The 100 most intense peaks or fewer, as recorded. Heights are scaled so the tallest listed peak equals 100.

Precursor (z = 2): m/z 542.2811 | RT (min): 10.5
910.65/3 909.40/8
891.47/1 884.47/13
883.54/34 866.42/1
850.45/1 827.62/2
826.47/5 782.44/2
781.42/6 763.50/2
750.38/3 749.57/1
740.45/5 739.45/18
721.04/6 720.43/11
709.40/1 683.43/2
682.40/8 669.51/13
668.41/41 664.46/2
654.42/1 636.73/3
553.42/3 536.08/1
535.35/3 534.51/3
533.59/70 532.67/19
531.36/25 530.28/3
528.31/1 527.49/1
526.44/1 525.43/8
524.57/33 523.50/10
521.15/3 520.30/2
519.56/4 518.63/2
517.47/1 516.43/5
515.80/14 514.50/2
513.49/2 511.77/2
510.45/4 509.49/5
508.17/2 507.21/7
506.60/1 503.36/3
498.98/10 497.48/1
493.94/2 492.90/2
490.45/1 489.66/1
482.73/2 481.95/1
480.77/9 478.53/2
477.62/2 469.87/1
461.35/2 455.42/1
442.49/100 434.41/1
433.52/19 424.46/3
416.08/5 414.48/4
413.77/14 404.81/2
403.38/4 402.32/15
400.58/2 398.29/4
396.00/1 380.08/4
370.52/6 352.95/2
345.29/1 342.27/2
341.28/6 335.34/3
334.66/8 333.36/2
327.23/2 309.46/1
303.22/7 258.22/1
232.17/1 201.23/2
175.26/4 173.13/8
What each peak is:
442.49,y8++
533.59,prec-H2O++
668.41,y5
883.54,y8
531.36,y4
433.52,y8-H2O++
739.45,y6
402.32,y3
413.77,y7++
884.47,y8 M+1
669.51,y5 M+1
498.98,y9++
682.40,b7
173.13,a2
303.22,y2
781.42,b8
740.45,y6 M+1
826.47,y7
398.29,b5-H2O
175.26,y1
403.38,y3 M+1
535.35,b6-H2O
553.42,b6
201.23,b2
683.43,b7 M+1
827.62,y7 M+1
782.44,b8 M+1
763.50,b8-H2O
Proposed peptide: SLGSAHEVQR
Match confidence: very high
Mods: none | Precursor mass error: +0.7 ppm | Intensity explained: 62% | Species: Magallana gigas | Precursor neutral mass: 1082.548 Da | Order taken from the database: none

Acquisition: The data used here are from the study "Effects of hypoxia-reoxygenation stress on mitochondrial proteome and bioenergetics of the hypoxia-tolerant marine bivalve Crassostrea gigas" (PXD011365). Origin (species): Magallana gigas. Conditions of this sample: material: gill mitochondria. The proteins underwent trypsin digestion. The technique used to fragment the peptides was CID. Expect fragment mass errors of up to 0.5 m/z.